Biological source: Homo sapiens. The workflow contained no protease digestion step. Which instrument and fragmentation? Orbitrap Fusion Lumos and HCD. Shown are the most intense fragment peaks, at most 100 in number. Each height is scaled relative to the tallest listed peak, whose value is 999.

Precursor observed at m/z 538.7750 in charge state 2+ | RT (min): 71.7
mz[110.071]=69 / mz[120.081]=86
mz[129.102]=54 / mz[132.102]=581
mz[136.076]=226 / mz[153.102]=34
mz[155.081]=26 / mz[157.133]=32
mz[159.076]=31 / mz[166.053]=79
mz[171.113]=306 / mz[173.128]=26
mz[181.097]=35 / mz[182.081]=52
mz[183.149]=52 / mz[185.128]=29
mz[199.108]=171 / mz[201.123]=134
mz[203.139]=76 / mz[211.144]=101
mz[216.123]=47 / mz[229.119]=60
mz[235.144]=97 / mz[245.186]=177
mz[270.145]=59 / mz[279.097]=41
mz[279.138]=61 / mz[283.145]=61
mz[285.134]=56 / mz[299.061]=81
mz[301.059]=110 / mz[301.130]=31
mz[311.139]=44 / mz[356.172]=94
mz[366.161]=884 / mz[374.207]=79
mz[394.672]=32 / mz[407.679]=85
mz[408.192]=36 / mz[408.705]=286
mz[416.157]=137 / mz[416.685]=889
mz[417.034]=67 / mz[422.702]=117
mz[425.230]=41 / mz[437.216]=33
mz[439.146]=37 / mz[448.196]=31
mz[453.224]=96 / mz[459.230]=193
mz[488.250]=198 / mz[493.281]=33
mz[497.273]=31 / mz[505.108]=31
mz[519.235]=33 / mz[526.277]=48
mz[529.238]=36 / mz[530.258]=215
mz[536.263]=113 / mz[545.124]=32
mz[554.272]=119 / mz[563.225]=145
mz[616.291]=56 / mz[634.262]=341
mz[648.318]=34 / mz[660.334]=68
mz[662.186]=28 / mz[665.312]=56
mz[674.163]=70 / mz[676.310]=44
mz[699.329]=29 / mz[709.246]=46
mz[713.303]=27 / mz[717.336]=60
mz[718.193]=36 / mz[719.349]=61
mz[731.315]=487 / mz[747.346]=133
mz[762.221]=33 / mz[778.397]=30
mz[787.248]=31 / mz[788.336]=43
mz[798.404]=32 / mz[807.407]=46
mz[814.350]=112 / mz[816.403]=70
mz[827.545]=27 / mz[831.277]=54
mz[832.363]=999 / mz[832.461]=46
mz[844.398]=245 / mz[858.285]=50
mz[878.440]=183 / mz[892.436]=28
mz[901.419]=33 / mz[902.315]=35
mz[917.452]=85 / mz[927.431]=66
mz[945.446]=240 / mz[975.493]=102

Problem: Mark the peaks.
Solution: 110.071 imm H, 120.081 imm F, 132.102 y1, 136.076 imm Y, 171.113 a2, 181.097 b2-H2O, 199.108 b2, 201.123 internal DI-CO, 229.119 internal DI, 245.186 y2, 270.145 b3, 279.097 internal YD, 285.134 internal FH, 301.130 internal HY, 356.172 internal AFH, 407.679 b7-H2O^2, 416.157 internal HYD, 416.685 b7^2, 448.196 internal FHY, 453.224 internal PAFH, 488.250 y8^2, 519.235 internal AFHY, 526.277 a5, 529.238 internal HYDI, 530.258 precursor-NH3^2, 536.263 b5-H2O, 554.272 b5, 563.225 internal FHYD, 616.291 internal PAFHY, 660.334 y5, 699.329 b6-H2O, 717.336 b6, 731.315 internal PAFHYD, 807.407 y6, 814.350 b7-H2O, 832.363 b7, 878.440 y7, 917.452 a8, 927.431 b8-H2O, 945.446 b8, 975.493 y8

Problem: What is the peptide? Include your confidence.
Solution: TPAFHYDIL (prob. 99%)

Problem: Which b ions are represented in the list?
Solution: b2, b3, b5, b6, b7 and b8.

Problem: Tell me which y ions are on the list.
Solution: y1, y2, y5, y6, y7 and y8.

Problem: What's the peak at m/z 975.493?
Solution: m/z 975.493 = y8; the last 8 residues (PAFHYDIL), charge 1+.